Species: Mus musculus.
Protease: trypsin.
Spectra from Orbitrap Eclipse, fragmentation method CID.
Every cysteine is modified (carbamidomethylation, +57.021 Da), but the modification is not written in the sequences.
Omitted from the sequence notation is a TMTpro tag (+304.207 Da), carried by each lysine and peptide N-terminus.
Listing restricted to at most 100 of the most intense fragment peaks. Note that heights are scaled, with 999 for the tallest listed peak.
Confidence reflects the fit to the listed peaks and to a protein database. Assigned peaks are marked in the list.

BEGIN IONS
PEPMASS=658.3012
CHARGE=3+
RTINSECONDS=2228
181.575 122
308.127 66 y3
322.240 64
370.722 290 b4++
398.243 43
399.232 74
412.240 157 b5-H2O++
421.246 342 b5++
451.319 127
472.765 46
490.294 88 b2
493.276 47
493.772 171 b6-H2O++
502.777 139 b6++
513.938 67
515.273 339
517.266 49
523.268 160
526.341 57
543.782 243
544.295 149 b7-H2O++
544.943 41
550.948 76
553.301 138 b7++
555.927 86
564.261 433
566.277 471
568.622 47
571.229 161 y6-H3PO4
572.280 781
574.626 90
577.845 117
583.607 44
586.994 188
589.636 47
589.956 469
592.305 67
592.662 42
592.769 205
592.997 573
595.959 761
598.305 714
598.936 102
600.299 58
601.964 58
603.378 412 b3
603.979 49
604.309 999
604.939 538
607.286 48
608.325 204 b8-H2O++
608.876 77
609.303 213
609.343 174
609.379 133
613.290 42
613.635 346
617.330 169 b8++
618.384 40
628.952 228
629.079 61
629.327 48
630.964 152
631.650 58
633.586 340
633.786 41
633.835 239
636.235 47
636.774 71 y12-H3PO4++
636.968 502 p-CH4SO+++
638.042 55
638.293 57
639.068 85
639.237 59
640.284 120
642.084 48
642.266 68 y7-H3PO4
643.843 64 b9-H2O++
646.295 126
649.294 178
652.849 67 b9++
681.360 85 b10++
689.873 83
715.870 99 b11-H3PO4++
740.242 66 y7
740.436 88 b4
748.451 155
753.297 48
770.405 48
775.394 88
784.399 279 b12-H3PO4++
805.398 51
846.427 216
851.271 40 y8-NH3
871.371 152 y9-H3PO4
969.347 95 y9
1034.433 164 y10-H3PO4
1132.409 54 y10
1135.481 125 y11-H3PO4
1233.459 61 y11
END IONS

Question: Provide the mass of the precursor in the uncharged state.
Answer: 1971.882 Da, obtained as 3 × (m/z − 1.00728).

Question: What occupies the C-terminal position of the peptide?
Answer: Alanine (A)

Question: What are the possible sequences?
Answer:
- NAIHTYTQAGS[+79.9663]HM[+15.9949]AA (confidence 0.99)

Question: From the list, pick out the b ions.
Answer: b2, b3, b4, b5, b6, b7, b8, b9 and b10.